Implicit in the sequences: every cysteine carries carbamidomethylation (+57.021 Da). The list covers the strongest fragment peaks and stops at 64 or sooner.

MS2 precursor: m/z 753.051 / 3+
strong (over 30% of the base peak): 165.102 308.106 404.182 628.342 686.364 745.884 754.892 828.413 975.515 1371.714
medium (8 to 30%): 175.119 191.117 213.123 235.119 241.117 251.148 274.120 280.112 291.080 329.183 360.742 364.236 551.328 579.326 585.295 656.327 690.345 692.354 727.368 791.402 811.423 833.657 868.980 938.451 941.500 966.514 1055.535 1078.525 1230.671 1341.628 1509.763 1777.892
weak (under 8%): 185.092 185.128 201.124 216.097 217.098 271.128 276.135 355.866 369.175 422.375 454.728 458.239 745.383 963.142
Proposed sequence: FCGGTLIHPSFVLTAAHCLR 0.99
Mods: only the fixed ones | Chemical formula: C101H157N29O26S2 | Theoretical neutral mass: 2256.1296 Da | Matched intensity: 52% | Protein: Myeloblastin (PRTN3, P24158) | Residues: 55-74 | Species: Homo sapiens | Neutral mass: 2256.131 Da
Marked peaks: y1 at 175.119, y4 at 585.295, y5 at 656.327, y6 at 727.368, y7 at 828.413, y8 at 941.500, y12 at 1371.714, y12(2+) at 686.364, y13(2+) at 754.892, y14(2+) at 811.423, y18(2+) at 975.515, y19(2+) at 1055.535, b2 at 308.106, y13-H2O(2+) at 745.884, y18-H2O(2+) at 966.514, a2 at 280.112, internal PS at 185.092, internal GGT at 216.097, internal HP at 235.119, internal IH at 251.148, internal CL at 274.120, internal GGTL at 329.183, internal LIH at 364.236

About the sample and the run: The analysed material came from Homo sapiens. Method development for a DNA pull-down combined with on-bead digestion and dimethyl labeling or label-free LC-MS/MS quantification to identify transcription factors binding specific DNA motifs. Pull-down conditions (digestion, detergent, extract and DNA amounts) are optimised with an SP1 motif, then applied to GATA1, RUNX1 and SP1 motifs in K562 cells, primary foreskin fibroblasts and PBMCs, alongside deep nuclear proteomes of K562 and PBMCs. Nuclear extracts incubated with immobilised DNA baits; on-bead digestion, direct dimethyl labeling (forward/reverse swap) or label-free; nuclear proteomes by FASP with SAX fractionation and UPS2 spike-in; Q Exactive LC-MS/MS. Conditions of this sample: material: peripheral blood mononuclear cell nuclear extract; treatment: none (nuclear proteome); extract: nuclear extract, FASP digest; method: label-free, SAX fractionation; fraction: SAX pH 4. The method of fragmentation was HCD.